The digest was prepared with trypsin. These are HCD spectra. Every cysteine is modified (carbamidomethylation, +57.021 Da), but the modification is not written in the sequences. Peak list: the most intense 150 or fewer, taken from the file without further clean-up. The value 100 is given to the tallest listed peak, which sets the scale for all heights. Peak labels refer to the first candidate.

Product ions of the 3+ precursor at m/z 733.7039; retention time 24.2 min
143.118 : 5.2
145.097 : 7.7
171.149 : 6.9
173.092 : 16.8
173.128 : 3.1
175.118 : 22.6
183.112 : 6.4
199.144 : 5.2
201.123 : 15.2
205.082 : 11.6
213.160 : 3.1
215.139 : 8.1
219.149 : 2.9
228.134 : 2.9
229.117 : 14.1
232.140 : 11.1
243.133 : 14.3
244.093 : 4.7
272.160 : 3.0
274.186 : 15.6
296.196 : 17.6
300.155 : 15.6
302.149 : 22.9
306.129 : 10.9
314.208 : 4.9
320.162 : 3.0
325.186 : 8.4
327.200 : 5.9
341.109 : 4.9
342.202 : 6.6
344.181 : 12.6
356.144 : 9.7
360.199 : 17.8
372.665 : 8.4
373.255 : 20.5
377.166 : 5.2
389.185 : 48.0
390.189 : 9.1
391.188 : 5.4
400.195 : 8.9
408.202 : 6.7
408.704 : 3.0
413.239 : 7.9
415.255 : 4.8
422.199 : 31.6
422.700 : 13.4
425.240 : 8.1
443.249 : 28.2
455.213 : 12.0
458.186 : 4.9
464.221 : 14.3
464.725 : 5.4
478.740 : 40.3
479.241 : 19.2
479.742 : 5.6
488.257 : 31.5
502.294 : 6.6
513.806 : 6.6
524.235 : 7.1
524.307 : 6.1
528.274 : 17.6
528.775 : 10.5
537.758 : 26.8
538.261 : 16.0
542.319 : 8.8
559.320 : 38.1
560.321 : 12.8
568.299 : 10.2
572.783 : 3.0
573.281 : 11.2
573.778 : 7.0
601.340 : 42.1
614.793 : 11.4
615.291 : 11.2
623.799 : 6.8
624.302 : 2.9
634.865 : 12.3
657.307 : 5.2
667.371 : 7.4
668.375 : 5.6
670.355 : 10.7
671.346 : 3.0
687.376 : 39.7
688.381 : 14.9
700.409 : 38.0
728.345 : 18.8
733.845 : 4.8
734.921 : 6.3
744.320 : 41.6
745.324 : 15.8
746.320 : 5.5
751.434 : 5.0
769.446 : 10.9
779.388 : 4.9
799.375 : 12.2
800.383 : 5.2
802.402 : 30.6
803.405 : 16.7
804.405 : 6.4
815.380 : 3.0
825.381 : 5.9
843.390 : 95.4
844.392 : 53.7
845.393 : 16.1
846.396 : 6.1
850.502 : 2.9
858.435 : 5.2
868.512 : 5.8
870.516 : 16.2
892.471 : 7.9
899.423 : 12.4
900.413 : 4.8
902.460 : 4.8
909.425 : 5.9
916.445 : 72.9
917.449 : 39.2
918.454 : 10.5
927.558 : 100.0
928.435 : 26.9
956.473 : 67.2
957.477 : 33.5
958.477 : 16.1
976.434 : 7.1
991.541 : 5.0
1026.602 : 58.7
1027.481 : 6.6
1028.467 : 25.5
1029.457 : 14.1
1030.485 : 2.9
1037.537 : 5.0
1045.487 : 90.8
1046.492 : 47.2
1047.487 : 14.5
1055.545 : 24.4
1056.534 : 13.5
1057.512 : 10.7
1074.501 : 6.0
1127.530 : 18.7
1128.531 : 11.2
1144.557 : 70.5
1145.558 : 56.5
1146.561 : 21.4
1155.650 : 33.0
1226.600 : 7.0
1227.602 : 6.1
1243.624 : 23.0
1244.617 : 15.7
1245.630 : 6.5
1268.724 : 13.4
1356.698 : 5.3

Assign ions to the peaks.
175.12 → y1
274.19 → y2
373.26 → y3
502.29 → y4
559.32 → y5
687.38 → y6
802.40 → y7
916.45 → y8
1045.49 → y9
1144.56 → y10
572.78 → y10 2+
1243.62 → y11
1356.70 → y12
389.19 → b3
744.32 → b6
372.67 → b6 2+
843.39 → b7
422.20 → b7 2+
956.47 → b8
478.74 → b8 2+
1055.55 → b9
528.27 → b9 2+
670.36 → y6-NH3
899.42 → y8-NH3
1027.48 → y9-H2O
1028.47 → y9-NH3
1127.53 → y10-NH3
1226.60 → y11-NH3
325.19 → b3-CH4SO
779.39 → b7-CH4SO
825.38 → b7-H2O
892.47 → b8-CH4SO
991.54 → b9-CH4SO
1037.54 → b9-H2O
171.15 → internal-VV-CO
199.14 → internal-VV
201.12 → internal-EV-CO
213.16 → internal-VL
229.12 → internal-EV
244.09 → internal-EN
342.20 → internal-EVL
356.14 → internal-PEE
455.21 → internal-PEEV
458.19 → internal-VEND
568.30 → internal-PEEVL
390.19 → b3 iso1
422.70 → b7 2+ iso1
479.24 → b8 2+ iso1
479.74 → b8 2+ iso2
528.78 → b9 2+ iso1
560.32 → y5 iso1
688.38 → y6 iso1
745.32 → b6 iso1
746.32 → b6 iso2
803.41 → y7 iso1
804.41 → y7 iso2
844.39 → b7 iso1
845.39 → b7 iso2
846.40 → b7 iso3
917.45 → y8 iso1
918.45 → y8 iso2
957.48 → b8 iso1
958.48 → b8 iso2
1046.49 → y9 iso1
1047.49 → y9 iso2
1128.53 → y10-NH3 iso1
1145.56 → y10 iso1
1146.56 → y10 iso2
1227.60 → y11-NH3 iso1
1244.62 → y11 iso1
1245.63 → y11 iso2

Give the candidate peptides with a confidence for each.
[+42.0106]-M[+15.9949]AKPEEVLVVENDQGEVVR
ID confidence: almost certain